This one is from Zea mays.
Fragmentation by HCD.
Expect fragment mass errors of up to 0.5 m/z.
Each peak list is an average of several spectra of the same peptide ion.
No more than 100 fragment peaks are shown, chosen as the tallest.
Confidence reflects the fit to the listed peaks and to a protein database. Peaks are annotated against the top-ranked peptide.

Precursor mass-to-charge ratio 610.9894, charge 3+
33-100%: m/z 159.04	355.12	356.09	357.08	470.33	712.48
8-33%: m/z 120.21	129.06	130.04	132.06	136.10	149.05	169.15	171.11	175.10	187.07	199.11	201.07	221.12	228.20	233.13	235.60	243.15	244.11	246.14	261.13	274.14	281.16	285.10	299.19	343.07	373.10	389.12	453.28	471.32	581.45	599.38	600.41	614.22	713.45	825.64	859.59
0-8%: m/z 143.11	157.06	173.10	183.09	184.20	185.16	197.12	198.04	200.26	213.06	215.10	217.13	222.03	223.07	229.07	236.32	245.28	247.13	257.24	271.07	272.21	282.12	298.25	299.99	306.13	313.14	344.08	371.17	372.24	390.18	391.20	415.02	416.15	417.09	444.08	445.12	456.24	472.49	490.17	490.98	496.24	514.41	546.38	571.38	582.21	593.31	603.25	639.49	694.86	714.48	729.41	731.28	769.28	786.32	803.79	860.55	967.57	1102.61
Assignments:
355.12	y3-H2O
470.33	y4
159.04	W immonium
712.48	y6
859.59	y7
471.32	y4 M+1
120.21	F immonium
175.10	y1
246.14	a2
599.38	y5
713.45	y6 M+1
274.14	b2 or y2
389.12	b3
581.45	y5-H2O
453.28	y4-NH3
860.55	y7 M+1
1102.61	y9
786.32	b7
371.17	b3-H2O
729.41	b6
Putative peptide: SWDINLGWFLEPVVR (prob. 0.99)
PTMs: none
Calculated monoisotopic mass: 1829.9465 Da
Bond coverage: 8 of 14
From protein: 4-hydroxy-7-methoxy-3-oxo-3,4-dihydro-2H-1,4-benzoxazin-2-yl glucoside beta-D-glucosidase 1, chloroplastic (GLU1, P49235)
Protein positions: 335-349
Species: Zea mays